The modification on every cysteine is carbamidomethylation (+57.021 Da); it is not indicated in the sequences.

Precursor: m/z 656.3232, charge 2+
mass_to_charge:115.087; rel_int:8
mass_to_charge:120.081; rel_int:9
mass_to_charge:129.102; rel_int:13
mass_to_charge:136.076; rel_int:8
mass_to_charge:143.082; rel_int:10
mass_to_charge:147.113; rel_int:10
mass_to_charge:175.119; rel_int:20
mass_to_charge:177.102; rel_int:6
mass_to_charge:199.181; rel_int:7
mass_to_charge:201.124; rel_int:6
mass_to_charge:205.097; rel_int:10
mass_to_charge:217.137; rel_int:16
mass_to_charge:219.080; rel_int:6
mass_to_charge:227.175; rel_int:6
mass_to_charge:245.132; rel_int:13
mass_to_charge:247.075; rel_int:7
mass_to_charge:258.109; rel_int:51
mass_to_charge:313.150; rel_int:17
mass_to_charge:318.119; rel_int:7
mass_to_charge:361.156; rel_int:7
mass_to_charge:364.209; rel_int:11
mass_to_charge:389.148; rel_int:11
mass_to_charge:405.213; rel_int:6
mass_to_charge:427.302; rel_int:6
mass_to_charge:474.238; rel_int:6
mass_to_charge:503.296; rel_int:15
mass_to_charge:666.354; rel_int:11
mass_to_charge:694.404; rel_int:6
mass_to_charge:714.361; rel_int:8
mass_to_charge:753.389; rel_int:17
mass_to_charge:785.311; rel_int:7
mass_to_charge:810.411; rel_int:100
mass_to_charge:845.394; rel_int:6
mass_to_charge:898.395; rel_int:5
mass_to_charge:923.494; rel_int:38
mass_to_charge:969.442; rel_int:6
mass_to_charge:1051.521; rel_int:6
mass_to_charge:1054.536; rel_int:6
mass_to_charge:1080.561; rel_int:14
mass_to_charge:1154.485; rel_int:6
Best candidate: AADMLGSYGSLAR, very strong
Calculated mass: 1310.6289 Da; Mass error: +2.3 ppm; Bonds covered: 8 of 12; Protein match: Proteasome subunit beta type-4 (PSMB4, P28070); Residues: 68-80; Species: Homo sapiens; Observed mass: 1310.632 Da; Order taken from the database: G9-A12
Matched peaks:
810.411: y8
258.109: b3
923.494: y9
175.119: y1
753.389: y7
217.137: int. ML-CO
503.296: y5
245.132: int. ML
666.354: y6
389.148: b4
143.082: b2
136.076: imm Y
115.087: a2
247.075: int. DM
361.156: a4
201.124: int. SL
1054.536: y10
219.080: int. DM-CO

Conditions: Sample species: Homo sapiens. Sample conditions: strain: HEK293T; material: cells; method: Q Exactive, data-dependent MS/MS. The technique used to fragment the peptides was HCD.